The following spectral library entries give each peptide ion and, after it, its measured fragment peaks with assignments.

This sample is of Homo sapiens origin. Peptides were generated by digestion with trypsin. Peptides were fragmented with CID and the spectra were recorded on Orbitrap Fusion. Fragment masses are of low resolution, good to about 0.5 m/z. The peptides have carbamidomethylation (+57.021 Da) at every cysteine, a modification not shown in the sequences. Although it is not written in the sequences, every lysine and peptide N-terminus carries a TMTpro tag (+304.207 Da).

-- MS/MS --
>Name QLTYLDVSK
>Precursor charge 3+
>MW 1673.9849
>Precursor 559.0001
m/z (Th)	Int.	Annotation
1039.6	9	b6 iso1
1038.5	16	b6
811.4	6	b4 iso1
810.5	13	b4
768.5	7
767.5	5
758.9	3
752.5	4	y4
699.5	5
693.1	3
674.9	5
672.2	4
648.2	6
647.4	7	b3
637.5	6	y3
619.3	6
613.8	23
613.0	100	b8^2
611.6	4
606.3	5
604.0	8	b8-H2O^2
598.9	4
589.5	4
583.0	4
570.4	8
569.4	58	b7^2
553.7	7
553.1	14	precursor-H2O^3
551.9	5
550.7	19
549.6	12
548.5	9
547.7	21
547.0	21
544.6	9
543.5	6
542.3	6
540.8	10
539.3	23	y2 iso1
538.4	89	y2
537.4	9
529.8	4
526.6	4
521.6	14
520.6	21
519.7	28	b6^2
510.8	6
506.3	6
505.3	13
499.7	4
498.9	6
493.2	5
462.3	36	b5^2
455.1	5
454.4	14
452.2	16	y1 iso1
451.3	70	y1
450.3	6
446.5	3
433.2	8	b1 or y5^2
405.7	12	b4^2
396.8	17	b4-H2O^2
392.0	6
229.1	4
Assignment confidence: very strong

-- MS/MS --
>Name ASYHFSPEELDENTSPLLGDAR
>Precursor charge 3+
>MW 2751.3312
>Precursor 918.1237
m/z (Th)	Int.	Annotation
1400.7	28	y13
1299.6	20
1289.9	20
1288.7	25	y12 iso1
1287.7	51	y12
1254.3	98	b20^2
1245.5	37
1182.0	28
1173.7	22	y11 iso1
1172.7	54	y11
1168.3	79	b18^2
1150.3	27
1132.9	23
1126.7	26
1125.8	67
1125.0	61
1112.1	25
1043.7	44	y10
1006.6	54	b15^2
998.3	48	b6 iso1
997.5	100	b6
988.8	60
979.5	20	b6-H2O
963.1	56	b14^2
958.6	34
954.1	37
929.5	26	y9
909.5	21
906.4	71
904.7	28
903.5	35
900.6	30
899.7	26
896.5	26
886.5	21
885.3	23
882.3	26
878.6	58	y16^2
869.4	54
867.8	27
855.7	78	b12^2
832.3	22
831.5	88
829.5	36	y8 iso1
828.6	76	y8
822.1	21
791.5	40
790.9	65	b11^2
788.6	46
763.4	40	b4
758.4	36
755.4	60
750.6	34
742.4	25	y7 iso1
741.4	93	y7
733.3	39
719.4	20
717.9	53
711.9	34
676.9	64	b9^2
626.3	29	b3
612.3	27	b8^2
499.4	38	b6^2
382.1	20
Assignment confidence: very strong

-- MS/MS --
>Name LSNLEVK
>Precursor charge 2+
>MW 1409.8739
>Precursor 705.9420
m/z (Th)	Int.	Annotation
1258.8	46
1257.8	100
1256.8	92
1255.8	69
1254.8	44
1253.8	37
1252.8	36
1252.0	7
1239.8	8
1238.8	9
1183.8	13
1182.7	31
1107.8	11
995.7	16
994.7	45
993.6	14	y6
981.5	9
979.6	13
978.7	8
962.6	12
961.6	42
960.6	16	b6
907.6	17
904.5	11
880.7	7
879.6	7
863.5	12
862.5	39
861.6	16	b5
826.7	8
793.6	13
792.5	8	y4
791.6	7
754.8	7
749.4	8
734.4	9
733.5	16
732.4	19	b4
698.6	27
697.8	90
692.5	17
691.1	12
686.8	8
684.9	7
680.6	23
679.6	14
677.0	7
662.5	7	y3-NH3
621.6	10
620.4	9
619.4	15	b3
551.4	19
550.4	26	y2
533.2	8
509.3	11
508.3	14
505.2	14	b2
453.4	10
452.4	22	y1 iso1
451.3	54	y1
419.4	11	b1 iso1
418.4	29	b1
390.3	12	a1
305.2	8
Assignment confidence: very strong

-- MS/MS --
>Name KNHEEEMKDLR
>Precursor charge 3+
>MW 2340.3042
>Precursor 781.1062
m/z (Th)	Int.	Annotation
1900.0	4
1899.1	4
1898.0	3
1406.8	5
1405.8	4
1403.8	4
1139.6	8
1108.2	5
1095.1	7
1094.3	61
1093.4	86
1092.3	60
1091.4	27
1085.7	13
1084.9	26
1083.9	15	b10^2
1082.6	5
1056.8	12
1029.0	5
1028.1	87
1027.5	100	b9^2
1019.7	7
1019.0	17	b9-H2O^2 or b9-NH3^2
970.2	8	b8^2
919.6	10
911.6	4
900.8	4
832.7	4
775.0	5
772.4	9
770.3	5
769.6	15
768.7	10
767.0	6
765.9	34
764.4	11
763.5	10
762.6	4
761.2	16
760.3	3
759.7	6
756.6	4
755.1	4
751.6	4
750.4	5
749.5	9
745.7	5
738.5	4	b1 iso1
737.6	7	b1
728.9	5
723.5	6
706.4	7
688.5	5	b6^2
679.6	5
619.4	8
612.9	6	y7^2
579.8	4
560.3	4
548.2	4	y6^2
505.3	6
476.2	4
451.3	3
392.3	6
288.2	27	y2
Assignment confidence: very strong

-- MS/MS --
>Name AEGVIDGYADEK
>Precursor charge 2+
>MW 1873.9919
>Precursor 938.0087
m/z (Th)	Int.	Annotation
1720.9	42
1719.8	33
1718.8	41
1717.9	28
1717.2	16
1715.8	22
1442.8	15
1371.8	17	y10 iso1
1370.7	30	y10
1329.8	19
1327.8	18
1296.6	17	b10 iso1
1295.6	34	b10
1214.6	28	y8
1137.3	23
1101.6	29	y7
1081.8	15
1042.9	15
1036.8	15
1012.8	30
1008.5	15
996.8	13
995.9	27
987.5	22	y6 iso1
986.5	75	y6
929.5	61
925.7	13
921.1	23
919.9	45
918.1	18
917.0	14
911.3	20
899.6	16
890.5	19	b6 iso1
889.6	100	b6
879.3	16
868.7	20
865.6	12
851.9	28
848.0	19
843.7	15
823.3	24
819.3	18
817.4	36
775.7	18
774.6	25	b5
766.4	17
765.5	60
764.7	20
759.7	29
758.8	56
758.0	63
757.3	94
751.7	15
749.4	17	y4-NH3
745.9	13
735.9	16
661.3	18	b4
638.8	16
580.3	34	y2
562.4	25	b3
505.3	19	b2
451.4	20	y1
376.3	15	b1
Assignment confidence: very strong